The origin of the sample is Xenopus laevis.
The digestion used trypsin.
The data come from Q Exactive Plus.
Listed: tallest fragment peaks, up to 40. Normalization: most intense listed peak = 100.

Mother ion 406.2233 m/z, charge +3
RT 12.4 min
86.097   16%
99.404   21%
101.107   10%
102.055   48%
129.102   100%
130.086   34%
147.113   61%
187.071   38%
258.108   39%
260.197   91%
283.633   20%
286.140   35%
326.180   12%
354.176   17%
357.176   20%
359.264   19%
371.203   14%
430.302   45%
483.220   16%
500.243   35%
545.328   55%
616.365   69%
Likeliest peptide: KAGNETADAVLK, confident, 99%
Modifications: none | Calculated monoisotopic mass: 1215.6459 Da | Intensity explained: 93% | Bonds covered: 8 of 11 | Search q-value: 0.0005 | Precursor neutral mass: 1215.648 Da
Ion assignments:
147.113  y1
260.197  y2
359.264  y3
430.302  y4
545.328  y5
616.365  y6
371.203  b4
500.243  b5
129.102  y1-H2O
130.086  y1-NH3
354.176  b4-NH3
483.220  b5-NH3
101.107  a1
187.071  int AD
258.108  int ADA
286.140  int DAV
357.176  int ADAV
86.097  imm L/I
102.055  imm E